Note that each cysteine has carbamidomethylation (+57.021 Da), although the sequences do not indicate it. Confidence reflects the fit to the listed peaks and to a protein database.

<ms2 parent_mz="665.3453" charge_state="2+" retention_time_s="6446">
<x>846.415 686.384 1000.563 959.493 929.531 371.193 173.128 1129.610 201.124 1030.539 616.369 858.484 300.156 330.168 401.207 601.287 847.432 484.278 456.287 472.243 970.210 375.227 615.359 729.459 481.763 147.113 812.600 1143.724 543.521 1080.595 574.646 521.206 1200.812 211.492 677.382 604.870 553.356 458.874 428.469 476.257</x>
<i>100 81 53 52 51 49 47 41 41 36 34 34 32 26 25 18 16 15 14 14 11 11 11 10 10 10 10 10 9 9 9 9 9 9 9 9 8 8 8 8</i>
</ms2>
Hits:
- ADIALCPLEATR (0.85)
Elemental formula: C56H96N16O19S
Precursor error: +0.2 ppm
Bonds covered: 4 of 11
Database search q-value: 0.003
Source protein: Mitochondrial phosphate carrier protein (MIR1, P23641)
Location: 129-140
Protein's organism: Saccharomyces cerevisiae
Peptide ends: one end was not made by the enzyme
Annotation: 300.16 [b_3+], 371.19 [b_4+], 484.28 [b_5+], 686.38 [y_6+], 846.42 [y_7+], 959.49 [y_8+], 1030.54 [y_9+]

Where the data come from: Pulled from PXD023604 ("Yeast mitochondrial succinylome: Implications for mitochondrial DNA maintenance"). Source organism: Saccharomyces cerevisiae. The sample: material: mitochondria (mitoplasts); genotype: wild type; extract: anti-succinyllysine enrichment. The peptides come from proteins digested with trypsin. Measured on LTQ Orbitrap Elite (HCD).